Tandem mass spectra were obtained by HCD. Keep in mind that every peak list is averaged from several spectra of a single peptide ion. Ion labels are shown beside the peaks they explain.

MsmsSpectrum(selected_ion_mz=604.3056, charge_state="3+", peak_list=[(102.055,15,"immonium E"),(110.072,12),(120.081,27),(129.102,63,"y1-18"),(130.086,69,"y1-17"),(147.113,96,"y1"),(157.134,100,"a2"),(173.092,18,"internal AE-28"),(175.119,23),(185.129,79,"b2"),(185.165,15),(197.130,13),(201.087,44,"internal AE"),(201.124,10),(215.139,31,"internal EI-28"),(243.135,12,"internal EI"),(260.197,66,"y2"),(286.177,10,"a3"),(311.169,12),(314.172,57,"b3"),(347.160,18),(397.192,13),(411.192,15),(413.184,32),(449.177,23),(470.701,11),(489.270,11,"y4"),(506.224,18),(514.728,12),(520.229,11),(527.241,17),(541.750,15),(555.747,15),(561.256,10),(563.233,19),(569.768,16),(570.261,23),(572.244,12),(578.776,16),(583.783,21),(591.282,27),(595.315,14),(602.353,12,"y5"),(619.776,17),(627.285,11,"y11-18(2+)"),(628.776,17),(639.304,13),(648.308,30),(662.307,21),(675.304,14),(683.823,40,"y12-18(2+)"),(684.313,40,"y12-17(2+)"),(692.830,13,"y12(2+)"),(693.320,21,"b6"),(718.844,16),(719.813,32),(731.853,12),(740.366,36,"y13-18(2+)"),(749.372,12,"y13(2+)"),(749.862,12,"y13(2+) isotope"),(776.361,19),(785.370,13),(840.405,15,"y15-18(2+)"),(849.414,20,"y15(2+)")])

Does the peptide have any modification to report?
Yes. Modification(s): a potassium ion in place of a proton on D6.

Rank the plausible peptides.
LAEILDQMSAVLNDLK with a potassium ion in place of a proton (+37.956 Da) (unlocalised)
Match probability: 0.99
Not ruled out: none

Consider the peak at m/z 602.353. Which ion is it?
What appears at m/z 602.353 is y5, namely the last 5 residues (LNDLK), charge 1+.

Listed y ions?
y1, y2, y4, y5, y12, y13 and y15.